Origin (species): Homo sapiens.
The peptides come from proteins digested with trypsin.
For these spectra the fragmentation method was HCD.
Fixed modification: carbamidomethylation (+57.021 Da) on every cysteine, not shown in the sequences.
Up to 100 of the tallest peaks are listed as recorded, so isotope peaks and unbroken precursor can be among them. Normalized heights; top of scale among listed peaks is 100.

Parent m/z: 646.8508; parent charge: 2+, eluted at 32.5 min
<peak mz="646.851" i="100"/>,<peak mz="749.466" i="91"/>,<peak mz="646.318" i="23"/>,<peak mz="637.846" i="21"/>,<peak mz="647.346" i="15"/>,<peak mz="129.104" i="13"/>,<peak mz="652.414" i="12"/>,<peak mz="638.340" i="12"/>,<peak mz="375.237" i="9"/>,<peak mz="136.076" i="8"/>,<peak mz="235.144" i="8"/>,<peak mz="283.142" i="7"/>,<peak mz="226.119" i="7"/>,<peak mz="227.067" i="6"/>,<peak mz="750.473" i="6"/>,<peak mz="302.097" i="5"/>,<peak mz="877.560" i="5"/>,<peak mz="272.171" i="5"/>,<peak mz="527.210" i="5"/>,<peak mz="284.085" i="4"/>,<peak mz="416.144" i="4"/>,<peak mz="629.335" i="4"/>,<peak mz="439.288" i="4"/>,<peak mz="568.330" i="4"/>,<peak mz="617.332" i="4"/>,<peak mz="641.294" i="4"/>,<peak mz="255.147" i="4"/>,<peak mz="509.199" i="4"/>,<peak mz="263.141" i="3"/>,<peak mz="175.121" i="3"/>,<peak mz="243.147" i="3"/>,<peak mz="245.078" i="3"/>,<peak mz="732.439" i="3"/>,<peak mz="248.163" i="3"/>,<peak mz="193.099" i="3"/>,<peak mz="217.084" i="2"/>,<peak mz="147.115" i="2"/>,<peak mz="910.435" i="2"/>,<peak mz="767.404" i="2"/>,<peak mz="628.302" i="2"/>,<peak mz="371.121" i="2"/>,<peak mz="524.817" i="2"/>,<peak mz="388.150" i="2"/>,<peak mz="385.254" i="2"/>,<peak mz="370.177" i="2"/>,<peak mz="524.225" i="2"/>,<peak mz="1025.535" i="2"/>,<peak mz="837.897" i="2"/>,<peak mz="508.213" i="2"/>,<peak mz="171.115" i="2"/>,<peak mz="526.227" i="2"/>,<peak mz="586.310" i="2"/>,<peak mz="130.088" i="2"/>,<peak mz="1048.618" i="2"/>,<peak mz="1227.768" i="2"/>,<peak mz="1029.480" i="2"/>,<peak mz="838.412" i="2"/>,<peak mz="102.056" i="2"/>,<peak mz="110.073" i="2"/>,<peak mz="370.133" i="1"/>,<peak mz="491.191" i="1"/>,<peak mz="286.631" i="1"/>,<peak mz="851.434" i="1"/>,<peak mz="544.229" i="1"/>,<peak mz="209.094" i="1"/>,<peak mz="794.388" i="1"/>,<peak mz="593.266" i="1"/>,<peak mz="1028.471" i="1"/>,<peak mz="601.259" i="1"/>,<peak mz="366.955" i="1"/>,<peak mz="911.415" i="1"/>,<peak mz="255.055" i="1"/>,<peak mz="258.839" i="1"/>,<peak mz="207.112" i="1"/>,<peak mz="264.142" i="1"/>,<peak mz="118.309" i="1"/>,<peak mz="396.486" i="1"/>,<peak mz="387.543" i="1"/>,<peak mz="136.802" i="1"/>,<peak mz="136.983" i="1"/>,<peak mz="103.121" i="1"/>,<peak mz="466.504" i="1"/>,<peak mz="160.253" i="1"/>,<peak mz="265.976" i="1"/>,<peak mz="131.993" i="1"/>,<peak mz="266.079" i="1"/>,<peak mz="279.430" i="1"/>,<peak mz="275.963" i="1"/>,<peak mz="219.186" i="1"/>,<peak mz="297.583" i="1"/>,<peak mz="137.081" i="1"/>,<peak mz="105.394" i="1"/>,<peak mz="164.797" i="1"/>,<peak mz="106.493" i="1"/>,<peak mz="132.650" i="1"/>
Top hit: (+42.01)-DSGNKPPGLLPR (almost certain, 99%)
Elemental formula: C56H93N17O18; Monoisotopic mass: 1291.6884 Da; Protein match: Glutathione S-transferase kappa 1 (GSTK1, Q9Y2Q3); Position in protein: 50-61; Organism: Homo sapiens
Annotation:
  175.121 y1
  217.084 a2
  227.067 b2-H2O
  243.147 NK internal
  245.078 b2
  255.147 y2-NH3
  272.171 y2
  284.085 b3-H2O
  302.097 b3
  375.237 y7(2+)
  385.254 y3
  416.144 b4
  439.288 y8(2+)
  524.817 y10(2+)
  526.227 b5-H2O
  527.210 b5-NH3
  544.229 b5
  568.330 y11(2+)
  637.846 precursor-H2O(2+)
  641.294 b6
  646.851 precursor(2+)
  652.414 y6
  732.439 y7-NH3
  749.466 y7
  750.473 y7 isotope
  877.560 y8
  1048.618 y10